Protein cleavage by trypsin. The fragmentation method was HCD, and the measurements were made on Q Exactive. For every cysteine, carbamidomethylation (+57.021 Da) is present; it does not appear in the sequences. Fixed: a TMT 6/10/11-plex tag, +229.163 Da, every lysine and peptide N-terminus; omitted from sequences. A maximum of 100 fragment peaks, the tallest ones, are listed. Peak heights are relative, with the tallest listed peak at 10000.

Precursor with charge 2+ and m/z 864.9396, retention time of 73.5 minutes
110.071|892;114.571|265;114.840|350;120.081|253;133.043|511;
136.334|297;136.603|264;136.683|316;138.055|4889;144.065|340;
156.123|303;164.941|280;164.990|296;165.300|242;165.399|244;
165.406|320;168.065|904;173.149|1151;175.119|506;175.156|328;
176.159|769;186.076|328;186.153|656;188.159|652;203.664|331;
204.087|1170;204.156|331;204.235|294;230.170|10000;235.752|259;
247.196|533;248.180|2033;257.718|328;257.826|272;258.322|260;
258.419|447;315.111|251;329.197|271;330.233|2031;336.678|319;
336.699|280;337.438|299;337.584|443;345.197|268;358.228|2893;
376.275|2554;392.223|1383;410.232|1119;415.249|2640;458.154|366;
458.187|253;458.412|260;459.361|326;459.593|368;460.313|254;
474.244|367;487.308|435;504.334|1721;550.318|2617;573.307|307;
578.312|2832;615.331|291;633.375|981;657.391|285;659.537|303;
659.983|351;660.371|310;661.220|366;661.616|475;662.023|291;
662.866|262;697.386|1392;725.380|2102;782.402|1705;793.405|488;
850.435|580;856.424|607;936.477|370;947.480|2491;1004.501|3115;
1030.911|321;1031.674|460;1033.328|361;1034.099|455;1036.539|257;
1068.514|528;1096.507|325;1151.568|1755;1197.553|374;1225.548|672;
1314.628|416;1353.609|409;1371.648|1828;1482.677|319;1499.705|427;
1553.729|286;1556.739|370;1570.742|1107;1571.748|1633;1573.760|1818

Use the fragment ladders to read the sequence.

Precursor m/z = 864.9396, charge = 2+, neutral mass = 1727.865 Da.

y fragments, read from the C-terminus, starting with one water and one proton (19.018):
y1 376.275: +357.257 = K(+229.16)
y2 504.334: +128.059 = Q
y3 633.375: +129.041 = E
y4 793.405: +160.030 = C(+57.02)
y5 850.435: +57.030 = G
y6 947.480: +97.045 = P
y7 1004.501: +57.021 = G
y8 1151.568: +147.067 = F
y9 1314.628: +163.060 = Y
y10 1371.648: +57.020 = G
From the end of the y ladder to the whole peptide (MH+): 357.22 = Q with the terminal +229.16

In the b series, reading runs from the N-terminus and begins at a proton (1.007):
b1 358.228: +357.221 = Q with the terminal +229.16
b2 415.249: +57.021 = G
b3 578.312: +163.063 = Y
b4 725.380: +147.068 = F
b5 782.402: +57.022 = G
b7 936.477: +154.075 = a gap that may be G + P (this step gives no order)
b8 1096.507: +160.030 = C(+57.02)
b9 1225.548: +129.041 = E
b10 1353.609: +128.061 = Q
Subtract the last b ion from the whole peptide (MH+, less water): 357.25 = K(+229.16)

Peptide match QGYFGPGCEQK; calc. mass 1727.871 Da.

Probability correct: 0.99
Explained peaks: 120.08 [immonium F], 133.04 [immonium C(cam)], 230.17 [cleaved tag], 315.11 [int. PGC], 330.23 [a1], 358.23 [b1], 376.28 [y1], 415.25 [b2], 474.24 [y6^2+], 487.31 [y2-NH3], 504.33 [y2], 550.32 [a3], 578.31 [b3], 633.38 [y3], 697.39 [a4], 725.38 [b4], 782.40 [b5], 793.41 [y4], 850.44 [y5], 856.42 [prec-NH3^2+], 936.48 [b7], 947.48 [y6], 1004.50 [y7], 1068.51 [a8], 1096.51 [b8], 1151.57 [y8], 1197.55 [a9], 1225.55 [b9], 1314.63 [y9], 1353.61 [b10], 1371.65 [y10]